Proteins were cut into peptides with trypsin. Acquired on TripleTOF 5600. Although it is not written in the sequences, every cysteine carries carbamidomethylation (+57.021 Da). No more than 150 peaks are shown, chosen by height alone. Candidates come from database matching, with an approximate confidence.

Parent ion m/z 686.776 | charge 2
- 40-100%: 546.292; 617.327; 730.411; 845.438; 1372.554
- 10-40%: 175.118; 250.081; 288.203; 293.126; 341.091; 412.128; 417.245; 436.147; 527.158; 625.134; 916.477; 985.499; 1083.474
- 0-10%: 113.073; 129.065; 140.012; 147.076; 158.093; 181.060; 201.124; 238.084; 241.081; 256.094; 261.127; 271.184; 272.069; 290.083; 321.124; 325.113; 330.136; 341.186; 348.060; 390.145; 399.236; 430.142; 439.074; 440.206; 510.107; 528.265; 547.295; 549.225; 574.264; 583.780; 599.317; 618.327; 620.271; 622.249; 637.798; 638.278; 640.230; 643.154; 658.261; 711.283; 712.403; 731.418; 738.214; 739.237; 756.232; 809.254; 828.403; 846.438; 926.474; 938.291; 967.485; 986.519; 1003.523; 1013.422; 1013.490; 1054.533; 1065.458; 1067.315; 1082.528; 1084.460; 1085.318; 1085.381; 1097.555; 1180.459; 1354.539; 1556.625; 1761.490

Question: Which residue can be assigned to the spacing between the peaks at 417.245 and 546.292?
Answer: The step is 129.047; glutamate (E) has residue mass 129.043 and matches it.

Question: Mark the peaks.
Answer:
ion	m/z
y1-17	158.093
y1	175.118
b2-18	272.069
y2	288.203
b2	290.083
y3-18	399.236
y3	417.245
b4-98	430.142
b3-18	439.074
b4-18	510.107
y4	546.292
y4 isotope	547.295
y5-18	599.317
y5	617.327
y5 isotope	618.327
y10^2+	622.249
b5-18	625.134
parent-98^2+	637.798
b5	643.154
b6-98	658.261
y6-18	712.403
y6	730.411
y6 isotope	731.418
b6-18	738.214
b6	756.232
b7-18	809.254
y7-17	828.403
y7	845.438
y7 isotope	846.438
y8	916.477
b8-18	938.291
y9-98	985.499
y9-18	1065.458
y9	1083.474
parent	1372.554

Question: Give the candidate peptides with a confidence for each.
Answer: {"ECS(ph)ADLAEELR": "99%"}

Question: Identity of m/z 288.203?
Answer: The peak at m/z 288.203 is assigned to y2, which represents the last 2 residues (LR), charge 1+.

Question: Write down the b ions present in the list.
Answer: b2, b5 and b6.